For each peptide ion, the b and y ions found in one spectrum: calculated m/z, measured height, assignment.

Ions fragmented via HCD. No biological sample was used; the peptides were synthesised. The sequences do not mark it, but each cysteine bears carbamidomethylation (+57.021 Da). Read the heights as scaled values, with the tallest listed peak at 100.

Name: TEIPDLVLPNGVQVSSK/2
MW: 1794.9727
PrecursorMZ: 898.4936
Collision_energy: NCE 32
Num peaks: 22
231.098 44 b2
234.145 2 y2
321.177 6 y3
344.182 7 b3
420.245 3 y4
458.248 2 y9^2+
514.790 1 y10^2+
548.304 5 y5
556.261 5 b5
669.345 4 b6
704.394 5 y7
726.906 11 y14^2+
768.414 7 b7
783.448 5 y15^2+
818.437 4 y8
881.498 2 b8
915.489 100 y9
1028.573 43 y10
1127.642 18 y11
1240.726 4 y12
1355.753 3 y13
1452.806 16 y14

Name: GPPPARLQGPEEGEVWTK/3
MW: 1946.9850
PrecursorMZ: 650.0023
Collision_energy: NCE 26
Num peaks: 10
147.113 1 y1
155.081 14 b2
252.134 3 b3
434.240 1 y3
537.759 2 y9^2+
719.372 2 y6
848.936 33 y15^2+
850.923 1 b16^2+
897.463 100 y16^2+
1131.532 1 y10

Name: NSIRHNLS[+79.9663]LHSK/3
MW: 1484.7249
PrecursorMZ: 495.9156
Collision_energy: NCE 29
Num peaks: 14
147.113 63 y1
202.082 50 b2
234.145 100 y2
304.667 34 b5^2+
315.166 12 b3
361.688 60 b6^2+
371.204 35 y3
418.230 28 b7^2+
439.710 19 y7^2+
471.267 26 b4
586.290 17 y9^2+
608.326 60 b5
686.348 39 y11^2+
722.369 18 b6

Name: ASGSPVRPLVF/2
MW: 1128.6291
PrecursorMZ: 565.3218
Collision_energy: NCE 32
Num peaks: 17
159.076 21 b2
166.086 50 y1
216.098 3 b3
265.155 9 y2
303.130 12 b4
414.261 16 y7^2+
433.248 2 b9^2+
475.292 4 y4
631.393 9 y5
655.352 11 b7
730.461 8 y6
827.514 100 y7
865.489 26 b9
914.546 7 y8
964.557 18 b10
971.567 34 y9
1058.599 5 y10

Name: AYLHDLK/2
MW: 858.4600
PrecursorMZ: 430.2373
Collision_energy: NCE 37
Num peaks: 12
147.113 100 y1
235.108 45 b2
256.645 13 y4^2+
260.197 86 y2
313.187 7 y5^2+
375.224 70 y3
394.719 2 y6^2+
485.251 6 b4
512.283 85 y4
600.278 15 b5
625.367 49 y5
788.430 7 y6

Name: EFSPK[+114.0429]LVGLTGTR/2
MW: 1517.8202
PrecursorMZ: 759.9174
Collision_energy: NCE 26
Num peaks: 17
277.118 3 b2
333.188 3 y3
364.150 3 b3
434.236 5 y4
529.819 2 y9^2+
547.320 2 y5
578.346 100 y10^2+
604.341 24 y6
621.862 43 y11^2+
695.396 3 y12^2+
703.410 15 y7
816.494 12 y8
915.493 3 b7
1058.632 2 y9
1085.599 1 b9
1155.684 13 y10
1242.716 5 y11

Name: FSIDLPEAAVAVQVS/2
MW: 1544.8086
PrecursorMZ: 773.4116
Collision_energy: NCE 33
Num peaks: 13
106.050 39 y1
205.118 100 y2
235.108 56 b2
333.177 48 y3
348.192 21 b3
463.219 84 b4
576.303 43 b5
873.435 25 b8
944.472 89 b9
970.520 17 y10
1043.541 49 b10
1114.578 51 b11
1213.646 18 b12

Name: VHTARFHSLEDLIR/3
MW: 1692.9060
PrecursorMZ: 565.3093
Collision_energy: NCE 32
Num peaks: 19
175.119 10 y1
237.135 28 b2
338.182 3 b3
401.287 13 y3
425.228 4 b7^2+
468.744 3 b8^2+
516.314 5 y4
565.320 48 b5
589.807 1 b10^2+
645.357 8 y5
647.320 6 b11^2+
678.873 16 y11^2+
712.389 1 b6
729.397 100 y12^2+
758.441 8 y6
797.926 9 y13^2+
845.473 11 y7
982.532 1 y8
1129.600 1 y9

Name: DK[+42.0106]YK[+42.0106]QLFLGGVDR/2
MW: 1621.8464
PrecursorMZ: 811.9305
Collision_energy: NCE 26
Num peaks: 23
175.119 13 y1
286.140 88 b2
290.146 17 y2
389.214 6 y3
446.236 20 y4
449.203 42 b3
503.257 100 y5
504.263 21 b7^2+
587.833 5 y10^2+
616.341 60 y6
619.309 28 b4
669.364 12 y11^2+
747.367 17 b5
754.417 4 y12^2+
763.410 85 y7
860.451 25 b6
876.494 61 y8
1004.552 77 y9
1007.520 15 b7
1120.604 10 b8
1174.658 49 y10
1177.625 2 b9
1337.721 42 y11

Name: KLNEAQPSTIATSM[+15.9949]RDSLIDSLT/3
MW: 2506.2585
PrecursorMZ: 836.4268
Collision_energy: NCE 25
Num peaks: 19
120.066 19 y1
233.150 14 y2
320.182 6 y3
435.209 6 y4
485.254 14 b9^2+
541.796 6 b10^2+
556.309 6 b5
577.314 8 b11^2+
627.838 11 b12^2+
684.367 39 b6
880.436 14 b16^2+
923.952 33 b17^2+
969.500 19 b9
980.494 100 b18^2+
1037.036 69 b19^2+
1082.584 8 b10
1094.549 53 b20^2+
1138.065 67 b21^2+
1153.621 6 b11

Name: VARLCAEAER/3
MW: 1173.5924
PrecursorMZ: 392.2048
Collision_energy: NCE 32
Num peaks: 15
171.113 2 b2
175.119 23 y1
300.668 2 b5^2+
304.162 5 y2
327.214 6 b3
375.199 27 y3
440.298 3 b4
502.751 15 y8^2+
504.241 17 y4
538.269 100 y9^2+
575.278 14 y5
600.329 7 b5
671.366 4 b6
735.309 7 y6
848.393 7 y7